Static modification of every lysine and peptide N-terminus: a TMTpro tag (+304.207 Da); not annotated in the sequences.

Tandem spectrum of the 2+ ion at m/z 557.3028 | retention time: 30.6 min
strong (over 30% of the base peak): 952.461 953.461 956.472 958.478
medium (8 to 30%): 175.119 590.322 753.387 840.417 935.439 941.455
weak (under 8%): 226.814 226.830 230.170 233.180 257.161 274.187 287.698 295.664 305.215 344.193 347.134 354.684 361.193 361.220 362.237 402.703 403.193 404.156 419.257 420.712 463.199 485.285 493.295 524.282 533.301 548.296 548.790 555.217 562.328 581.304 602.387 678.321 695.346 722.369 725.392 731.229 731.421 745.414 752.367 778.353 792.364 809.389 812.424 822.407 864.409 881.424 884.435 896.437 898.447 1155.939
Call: GGNGYSVR
How sure: 99%
Alternatives: nothing close
PTMs: only the fixed ones | Explained intensity: 22% | Order not shown by the fragments: none
Annotated peaks: 175.119 = y1+, 257.161 = y2-NH3+, 274.187 = y2+, 305.215 = tag ion, 344.193 = y3-NH3+, 361.220 = y3+, 362.237 = b1+, 419.257 = b2+, 524.282 = y4+, 533.301 = b3+, 548.296 = precursor-H2O++, 548.790 = precursor-NH3++, 562.328 = a4+, 581.304 = y5+, 590.322 = b4+, 678.321 = y6-NH3+, 695.346 = y6+, 725.392 = a5+, 752.367 = y7+, 753.387 = b5+, 812.424 = a6+, 822.407 = b6-H2O+, 840.417 = b6+

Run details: Origin (species): Bdellovibrio bacteriovorus HD100. Recorded for this sample: strain: HD100 and K-12 MG1655; material: cell pellet; genotype: wild type; medium: Ca/HEPES buffer. Digested with trypsin. MS instrument: Orbitrap Fusion Lumos.